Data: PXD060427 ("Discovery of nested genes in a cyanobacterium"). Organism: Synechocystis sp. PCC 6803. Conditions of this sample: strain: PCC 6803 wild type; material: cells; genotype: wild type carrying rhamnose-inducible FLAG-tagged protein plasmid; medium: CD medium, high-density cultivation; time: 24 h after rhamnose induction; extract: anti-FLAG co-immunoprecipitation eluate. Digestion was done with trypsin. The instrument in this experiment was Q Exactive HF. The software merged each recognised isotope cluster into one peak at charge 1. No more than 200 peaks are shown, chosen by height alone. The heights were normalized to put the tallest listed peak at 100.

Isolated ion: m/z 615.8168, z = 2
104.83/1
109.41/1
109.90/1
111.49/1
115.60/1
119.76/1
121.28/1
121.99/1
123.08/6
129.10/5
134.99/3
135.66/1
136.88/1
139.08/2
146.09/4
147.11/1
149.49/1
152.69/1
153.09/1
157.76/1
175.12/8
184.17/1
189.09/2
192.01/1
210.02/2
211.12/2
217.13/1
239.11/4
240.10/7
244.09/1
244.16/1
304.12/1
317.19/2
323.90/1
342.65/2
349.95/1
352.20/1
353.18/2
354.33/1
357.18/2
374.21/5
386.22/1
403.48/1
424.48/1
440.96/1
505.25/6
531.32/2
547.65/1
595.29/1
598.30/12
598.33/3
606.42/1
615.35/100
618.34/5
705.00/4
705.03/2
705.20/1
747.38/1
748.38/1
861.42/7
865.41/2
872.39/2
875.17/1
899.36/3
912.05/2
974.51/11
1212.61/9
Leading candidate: QQLNEIMAQR - almost certain, 99%
Mods: none
Theoretical neutral mass: 1229.6187 Da
Precursor error: +0.3 ppm
Explained intensity: 23%
Backbone bonds with an ion: 7 of 9
Source protein: Probable ATP-dependent Clp protease proteolytic subunit 3 (clpP3, P74467)
Residues: 152-161
Species: Synechocystis sp.
Observed mass: 1229.619 Da
Order taken from the database: A8-Q9
Annotation:
y1	175.12
y3	374.21
y4	505.25
y5	618.34
y6	747.38
y7	861.42
y8	974.51
b2-H2O	239.11
b2-NH3	240.10
b3-H2O	352.20
b3-NH3	353.18
b5-H2O	595.29
int(LNE)	357.18